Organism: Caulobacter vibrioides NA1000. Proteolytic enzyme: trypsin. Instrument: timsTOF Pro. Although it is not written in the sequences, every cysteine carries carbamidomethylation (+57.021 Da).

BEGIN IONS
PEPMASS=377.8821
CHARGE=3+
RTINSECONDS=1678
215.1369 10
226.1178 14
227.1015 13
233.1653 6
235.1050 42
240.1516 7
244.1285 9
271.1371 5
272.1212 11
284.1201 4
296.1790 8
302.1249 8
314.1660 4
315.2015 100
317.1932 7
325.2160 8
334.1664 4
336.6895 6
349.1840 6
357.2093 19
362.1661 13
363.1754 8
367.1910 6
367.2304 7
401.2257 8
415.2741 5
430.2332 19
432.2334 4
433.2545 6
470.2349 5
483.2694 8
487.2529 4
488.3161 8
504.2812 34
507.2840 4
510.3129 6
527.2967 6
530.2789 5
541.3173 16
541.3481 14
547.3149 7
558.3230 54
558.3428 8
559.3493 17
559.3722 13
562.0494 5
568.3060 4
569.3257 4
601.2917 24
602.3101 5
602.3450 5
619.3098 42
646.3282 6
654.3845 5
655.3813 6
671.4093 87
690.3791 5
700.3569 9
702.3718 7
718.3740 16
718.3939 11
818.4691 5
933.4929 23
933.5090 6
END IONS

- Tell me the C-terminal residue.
  Lysine (K)

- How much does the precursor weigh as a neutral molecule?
  The calculation (m/z − 1.00728) × 3 returns 1130.624 Da.

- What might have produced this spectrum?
  VVDFLKDPAK
Match probability: 0.99

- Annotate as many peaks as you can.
  315.20: y3
430.23: y4
558.32: y5
671.41: y6
818.47: y7
933.51: y8
314.17: b3
654.38: y6-NH3
401.23: y7-NH3++
357.21: internal LKD
504.28: internal DFLK

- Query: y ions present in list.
  y3, y4, y5, y6, y7 and y8.

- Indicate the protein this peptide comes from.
  ATP-dependent zinc metalloprotease FtsH (ftsH, B8H444), residues 166 to 175.

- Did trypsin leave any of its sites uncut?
  1 left uncut: after K6.